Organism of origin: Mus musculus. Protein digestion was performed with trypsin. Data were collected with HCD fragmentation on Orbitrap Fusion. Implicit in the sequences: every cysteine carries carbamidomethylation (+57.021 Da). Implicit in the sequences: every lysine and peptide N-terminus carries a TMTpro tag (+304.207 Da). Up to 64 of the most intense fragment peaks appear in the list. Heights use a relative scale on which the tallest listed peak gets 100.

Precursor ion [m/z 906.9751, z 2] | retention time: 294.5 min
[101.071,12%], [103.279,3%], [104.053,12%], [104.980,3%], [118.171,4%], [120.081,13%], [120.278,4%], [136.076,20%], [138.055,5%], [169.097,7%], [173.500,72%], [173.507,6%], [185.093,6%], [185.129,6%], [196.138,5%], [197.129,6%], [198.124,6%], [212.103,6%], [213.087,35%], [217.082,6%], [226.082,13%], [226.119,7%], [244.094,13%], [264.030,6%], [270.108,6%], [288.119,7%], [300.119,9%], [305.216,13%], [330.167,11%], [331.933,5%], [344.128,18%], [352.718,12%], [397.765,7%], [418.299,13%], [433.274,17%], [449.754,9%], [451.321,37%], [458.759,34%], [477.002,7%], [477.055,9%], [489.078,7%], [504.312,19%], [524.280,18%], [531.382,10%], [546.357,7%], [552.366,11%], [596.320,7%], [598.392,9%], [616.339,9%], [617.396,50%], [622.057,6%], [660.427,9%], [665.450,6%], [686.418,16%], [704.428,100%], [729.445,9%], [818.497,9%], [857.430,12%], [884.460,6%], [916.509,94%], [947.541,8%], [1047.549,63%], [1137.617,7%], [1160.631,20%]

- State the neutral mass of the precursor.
  That works out to 1811.936 Da: (m/z − 1.00728) × 2.

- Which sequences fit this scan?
  * QALSPDMLATDLAY - 0.99

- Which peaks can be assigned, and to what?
  101.071 Imm-Q
104.053 Imm-M
136.076 Imm-Y
185.093 SP internal
185.129 AL internal
213.087 PD internal
217.082 TD internal
270.108 ATD-H2O internal
288.119 ATD internal
300.119 SPD internal
305.216 tag ion
330.167 TDL internal
344.128 PDM internal
433.274 b1
504.312 b2
617.396 b3
686.418 b4-H2O
704.428 b4
916.509 b6
1047.549 b7
1160.631 b8

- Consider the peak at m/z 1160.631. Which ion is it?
  m/z 1160.631 is identified as b8, representing the first 8 residues (QALSPDML), charge 1+.

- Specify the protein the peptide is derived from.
  Argininosuccinate lyase (Asl, Q91YI0), residues 362 to 375.

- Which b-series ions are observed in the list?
  b1, b2, b3, b4, b6, b7 and b8.